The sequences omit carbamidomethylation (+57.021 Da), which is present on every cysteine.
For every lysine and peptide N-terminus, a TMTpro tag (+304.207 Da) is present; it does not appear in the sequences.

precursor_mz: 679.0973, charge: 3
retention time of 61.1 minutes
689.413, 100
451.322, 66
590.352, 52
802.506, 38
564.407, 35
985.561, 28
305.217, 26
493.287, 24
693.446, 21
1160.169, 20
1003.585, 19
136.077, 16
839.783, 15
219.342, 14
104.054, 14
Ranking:
* VGEVLNSILLELK 0.99
Formula: C81[13C]14H165N17[15N]4O26
Precursor mass error: +5.6 ppm
Share of listed intensity explained: 79%
Backbone bonds with an ion: 7 of 12
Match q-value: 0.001
Taxon: Mus musculus
Neutral mass: 2034.270 Da
Residues whose order the peaks leave open: V1-E3, N6-S7
Assignments:
305.217 → whole tag
451.322 → y1
564.407 → y2
590.352 → b3
689.413 → b4
693.446 → y3
802.506 → b5
985.561 → b7-18
1003.585 → b7

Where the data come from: Sample organism: Mus musculus. The enzyme used for digestion was trypsin. Spectra from Orbitrap Fusion Lumos.